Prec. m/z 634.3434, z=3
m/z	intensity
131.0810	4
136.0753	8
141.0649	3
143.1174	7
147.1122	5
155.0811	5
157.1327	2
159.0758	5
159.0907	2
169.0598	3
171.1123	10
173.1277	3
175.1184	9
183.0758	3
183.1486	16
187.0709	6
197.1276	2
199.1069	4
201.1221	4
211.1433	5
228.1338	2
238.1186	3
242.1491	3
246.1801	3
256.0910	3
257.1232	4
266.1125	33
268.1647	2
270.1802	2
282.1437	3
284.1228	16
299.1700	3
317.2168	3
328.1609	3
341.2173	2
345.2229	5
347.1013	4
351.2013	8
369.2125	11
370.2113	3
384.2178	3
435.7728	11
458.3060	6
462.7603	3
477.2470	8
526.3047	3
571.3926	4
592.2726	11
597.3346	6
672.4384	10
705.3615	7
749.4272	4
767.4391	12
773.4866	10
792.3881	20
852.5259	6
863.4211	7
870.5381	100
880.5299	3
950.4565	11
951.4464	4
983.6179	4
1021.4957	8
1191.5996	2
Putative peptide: IGVAGQALGIASASIDC[Carbamidomethyl]AVK, near certain
Modified residues: carbamidomethylation on C17
Molecular formula: C81H141N23O27S
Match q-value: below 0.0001
From protein: Short-chain specific acyl-CoA dehydrogenase, mitochondrial (ACD1, B5Y5R5)
Precursor neutral mass: 1900.008 Da
Order not fixed by the main ion series: I1-G2, G5-A7
What each peak is:
131.0810	4	none
136.0753	8	none
141.0649	3	none
143.1174	7	a2+
147.1122	5	y1+
155.0811	5	none
157.1327	2	none
159.0758	5	none
159.0907	2	none
169.0598	3	none
171.1123	10	b2+
173.1277	3	none
175.1184	9	none
183.0758	3	none
183.1486	16	none
187.0709	6	none
197.1276	2	none
199.1069	4	none
201.1221	4	none
211.1433	5	none
228.1338	2	GVA internal
238.1186	3	none
242.1491	3	ALG internal
246.1801	3	y2+
256.0910	3	none
257.1232	4	AGQ internal
266.1125	33	none
268.1647	2	none
270.1802	2	b3+
282.1437	3	none
284.1228	16	none
299.1700	3	none
317.2168	3	y3+
328.1609	3	AGQA internal
341.2173	2	b4+
345.2229	5	none
347.1013	4	DC[Carbamidomethyl]A internal
351.2013	8	none
369.2125	11	none
370.2113	3	none
384.2178	3	none
435.7728	11	none
458.3060	6	none
462.7603	3	none
477.2470	8	y4+
526.3047	3	none
571.3926	4	none
592.2726	11	y5+
597.3346	6	b7+
672.4384	10	none
705.3615	7	y6+
749.4272	4	b9-H2O+
767.4391	12	b9+
773.4866	10	none
792.3881	20	y7+
852.5259	6	a10+
863.4211	7	y8+
870.5381	100	none
880.5299	3	b10+
950.4565	11	y9+
951.4464	4	none
983.6179	4	none
1021.4957	8	y10+
1191.5996	2	y12+
Likely interfering peptide: EGPLPTTILGLR (2+), giving 175.1184 [y1+] | 187.0709 [b2+] | 284.1228 [b3+] | 345.2229 [y3+] | 458.3060 [y4+] | 571.3926 [y5+] | 672.4384 [y6+] | 773.4866 [y7+] | 870.5381 [y8+] | 983.6179 [y9+]

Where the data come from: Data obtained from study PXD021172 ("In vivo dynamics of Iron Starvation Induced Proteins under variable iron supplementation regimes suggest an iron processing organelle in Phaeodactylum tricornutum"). The sample under study is from Phaeodactylum tricornutum. The sample: material: cells. Proteolytic enzyme: trypsin. For these measurements the instrument was Q Exactive Plus.